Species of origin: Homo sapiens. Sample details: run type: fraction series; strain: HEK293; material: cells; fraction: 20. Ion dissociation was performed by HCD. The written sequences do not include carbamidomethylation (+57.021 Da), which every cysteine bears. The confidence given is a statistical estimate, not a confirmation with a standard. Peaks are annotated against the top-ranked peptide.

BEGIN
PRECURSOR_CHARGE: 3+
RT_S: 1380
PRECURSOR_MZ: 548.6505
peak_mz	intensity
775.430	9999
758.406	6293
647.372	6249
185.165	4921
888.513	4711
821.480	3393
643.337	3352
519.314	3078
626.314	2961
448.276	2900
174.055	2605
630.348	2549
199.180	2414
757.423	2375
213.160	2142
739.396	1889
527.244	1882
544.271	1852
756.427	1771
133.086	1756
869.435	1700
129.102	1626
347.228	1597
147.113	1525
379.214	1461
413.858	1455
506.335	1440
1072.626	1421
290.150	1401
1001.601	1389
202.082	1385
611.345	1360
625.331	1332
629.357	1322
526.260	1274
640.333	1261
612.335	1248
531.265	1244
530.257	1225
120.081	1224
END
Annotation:
- 129.102: y1-H2O
- 147.113: y1
- 185.165: a2
- 202.082: int SN
- 213.160: b2
- 347.228: y3
- 379.214: y7-H2O(2+)
- 448.276: y4
- 519.314: y5
- 625.331: b7-H2O
- 626.314: b7-NH3
- 629.357: y6-H2O
- 630.348: y6-NH3
- 643.337: b7
- 647.372: y6
- 739.396: b8-NH3
- 756.427: b8
- 757.423: y7-H2O
- 758.406: y7-NH3
- 775.430: y7
- 888.513: y8
- 1001.601: y9
- 1072.626: y10
Shortlist: {"LVSNSAALIQQATTVK": "very high"}
Mods: none | Calculated monoisotopic mass: 1642.9254 Da | Error: +2.6 ppm | Matched intensity: 70% | Bonds covered: 10 of 15 | Source protein: Large ribosomal subunit protein uL6 (RPL9, P32969) | Neutral mass: 1642.930 Da | Stretches of unproven order: L1-V2, S3-A6, T14-V15